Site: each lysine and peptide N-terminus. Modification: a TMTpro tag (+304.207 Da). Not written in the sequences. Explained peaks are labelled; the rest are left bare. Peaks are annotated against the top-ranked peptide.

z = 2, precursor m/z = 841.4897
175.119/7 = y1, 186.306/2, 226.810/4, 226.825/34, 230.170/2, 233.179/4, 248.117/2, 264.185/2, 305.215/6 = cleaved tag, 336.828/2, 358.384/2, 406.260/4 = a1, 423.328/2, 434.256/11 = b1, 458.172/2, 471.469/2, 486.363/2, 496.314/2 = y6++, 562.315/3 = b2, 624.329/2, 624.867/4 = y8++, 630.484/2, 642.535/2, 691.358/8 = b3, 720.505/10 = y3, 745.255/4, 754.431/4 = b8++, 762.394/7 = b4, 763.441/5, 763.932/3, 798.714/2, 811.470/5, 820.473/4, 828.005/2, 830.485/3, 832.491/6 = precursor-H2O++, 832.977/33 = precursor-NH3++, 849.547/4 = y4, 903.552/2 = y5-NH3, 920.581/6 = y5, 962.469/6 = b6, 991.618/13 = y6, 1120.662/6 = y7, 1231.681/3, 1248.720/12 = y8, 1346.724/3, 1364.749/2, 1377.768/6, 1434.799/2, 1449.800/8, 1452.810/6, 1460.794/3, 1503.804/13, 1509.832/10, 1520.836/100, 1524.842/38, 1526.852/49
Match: EQEAAELKR (confidence 99%)
Modifications: only the fixed ones
Chemical formula: C60[13C]14H126N16[15N]4O23
Monoisotopic mass: 1680.9656 Da
Precursor mass error: -0.4 ppm
Cleavages seen: 7 of 8
Observed mass: 1680.965 Da

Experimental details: Protease used: trypsin. The peptides were measured on Orbitrap Fusion Lumos.